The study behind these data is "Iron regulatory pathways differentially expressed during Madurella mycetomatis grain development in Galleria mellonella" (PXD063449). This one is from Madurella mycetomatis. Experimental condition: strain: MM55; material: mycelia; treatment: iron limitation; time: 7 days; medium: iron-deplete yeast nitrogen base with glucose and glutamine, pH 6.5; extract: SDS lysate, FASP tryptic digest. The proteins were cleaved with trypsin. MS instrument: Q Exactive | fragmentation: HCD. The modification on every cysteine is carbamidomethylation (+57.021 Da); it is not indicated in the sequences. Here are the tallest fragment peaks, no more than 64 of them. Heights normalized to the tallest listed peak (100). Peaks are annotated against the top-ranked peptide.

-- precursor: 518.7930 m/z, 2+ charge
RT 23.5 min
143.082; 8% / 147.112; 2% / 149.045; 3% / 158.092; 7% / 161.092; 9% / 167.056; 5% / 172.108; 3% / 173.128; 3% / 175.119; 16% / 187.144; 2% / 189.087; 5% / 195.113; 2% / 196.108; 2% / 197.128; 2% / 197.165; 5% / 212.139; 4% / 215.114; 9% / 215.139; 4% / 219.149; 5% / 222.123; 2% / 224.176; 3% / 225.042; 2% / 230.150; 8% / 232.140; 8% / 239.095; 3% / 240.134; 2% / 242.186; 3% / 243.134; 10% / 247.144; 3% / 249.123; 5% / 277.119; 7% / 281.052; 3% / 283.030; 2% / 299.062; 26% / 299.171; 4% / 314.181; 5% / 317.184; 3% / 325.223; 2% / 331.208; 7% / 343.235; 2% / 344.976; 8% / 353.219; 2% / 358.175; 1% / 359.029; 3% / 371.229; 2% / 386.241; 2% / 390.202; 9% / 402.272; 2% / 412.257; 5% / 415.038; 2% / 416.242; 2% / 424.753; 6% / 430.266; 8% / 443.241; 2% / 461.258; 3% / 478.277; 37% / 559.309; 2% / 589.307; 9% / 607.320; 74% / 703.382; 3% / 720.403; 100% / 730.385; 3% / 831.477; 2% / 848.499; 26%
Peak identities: 175.119: y1 +R, 232.140: y2 +G, 331.208: y3 +V, 478.277: y4 +F, 607.320: y5 +E, 720.403: y6 +L, 848.499: y7 +K, 424.753: y7++, 189.087: b2 +ST, 317.184: b3 +K, 430.266: b4 +L, 559.309: b5 +E, 158.092: y1-NH3, 215.114: y2-NH3, 314.181: y3-NH3, 589.307: y5-H2O, 703.382: y6-NH3, 831.477: y7-NH3, 416.242: y7-NH3++, 299.171: b3-H2O, 412.257: b4-H2O, 161.092: a2, 402.272: a4, 212.139: TK-H2O internal, 215.139: LE-CO internal, 219.149: FV-CO internal, 230.150: TK internal, 242.186: KL internal, 243.134: LE internal, 247.144: FV internal, 249.123: EF-CO internal, 277.119: EF internal, 325.223: TKL-H2O internal, 343.235: TKL internal, 353.219: KLE-H2O internal, 371.229: KLE internal, 390.202: LEF internal
Peptide: STKLEFVGR
ID confidence: 0.99
Explained intensity: 80%
Backbone bonds with an ion: 7 of 8
Protein match: 6-phosphogluconate dehydrogenase, decarboxylating (MMYC01_202866, A0A175W9A6)
Precursor neutral mass: 1035.571 Da